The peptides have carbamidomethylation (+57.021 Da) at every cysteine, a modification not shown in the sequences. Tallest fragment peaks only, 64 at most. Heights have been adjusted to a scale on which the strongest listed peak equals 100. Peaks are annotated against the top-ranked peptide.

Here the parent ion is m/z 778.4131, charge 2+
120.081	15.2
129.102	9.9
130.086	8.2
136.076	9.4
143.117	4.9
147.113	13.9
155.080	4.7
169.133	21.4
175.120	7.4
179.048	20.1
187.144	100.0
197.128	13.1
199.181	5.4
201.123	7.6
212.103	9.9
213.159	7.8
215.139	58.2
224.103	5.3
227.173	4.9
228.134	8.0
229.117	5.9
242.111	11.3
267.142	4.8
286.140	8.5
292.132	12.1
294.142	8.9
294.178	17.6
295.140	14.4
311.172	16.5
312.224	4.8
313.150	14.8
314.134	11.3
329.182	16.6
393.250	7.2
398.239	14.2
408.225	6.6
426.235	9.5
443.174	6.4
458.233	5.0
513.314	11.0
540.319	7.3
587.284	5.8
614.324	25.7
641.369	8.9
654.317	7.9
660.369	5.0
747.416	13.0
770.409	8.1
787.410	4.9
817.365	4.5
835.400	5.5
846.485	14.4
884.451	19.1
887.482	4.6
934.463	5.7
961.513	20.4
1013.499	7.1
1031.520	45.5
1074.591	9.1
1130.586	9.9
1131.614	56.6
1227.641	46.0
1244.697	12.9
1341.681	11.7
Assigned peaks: 147.113 -> y1 +K | 294.178 -> y2 +F | 393.250 -> y3 +V | 540.319 -> y4 +F | 641.369 -> y5 +T | 770.409 -> y6 +E | 884.451 -> y7 +N | 1031.520 -> y8 +F | 1130.586 -> y9 +V | 1227.641 -> y10 +P | 614.324 -> y10^2 | 1341.681 -> y11 +N | 215.139 -> b2 +TL | 329.182 -> b3 +N | 426.235 -> b4 +P | 129.102 -> y1-H2O | 130.086 -> y1-NH3 | 197.128 -> b2-H2O | 311.172 -> b3-H2O | 408.225 -> b4-H2O | 187.144 -> a2 | 398.239 -> a4 | 212.103 -> internal-NP | 228.134 -> internal-LN | 587.284 -> internal-PVFNE | 120.081 -> immonium F
Interpretation: TLNPVFNETFVFK
Certainty: 99%
PTMs: none; Elemental formula: C75H110N16O20; Calculated monoisotopic mass: 1554.8082 Da; Precursor mass error: +2.2 ppm; Protein: C2 domain-containing protein (PSYICH_LOCUS9147, A0A9P0GGX5); Protein positions: 252-264; Organism: Psylliodes chrysocephalus; Measured neutral mass: 1554.812 Da; Stretches of unproven order: T1-L2
Likely interfering peptide: GPSAIGLDVSFPGALR, charge 2, m/z 778.93; its peaks: 155.080 -> b2 | 175.120 -> y1 | 242.111 -> b3 | 313.150 -> b4 | 513.314 -> y5 | 747.416 -> y7 | 846.485 -> y8 | 961.513 -> y9 | 1074.591 -> y10 | 1131.614 -> y11 | 1244.697 -> y12

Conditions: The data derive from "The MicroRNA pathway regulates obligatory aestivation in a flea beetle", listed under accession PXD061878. Species: Psylliodes chrysocephalus. Conditions of this sample: material: whole body, adult females (pool of 4). The protease used was trypsin. Note that the data were acquired on Q Exactive with HCD fragmentation.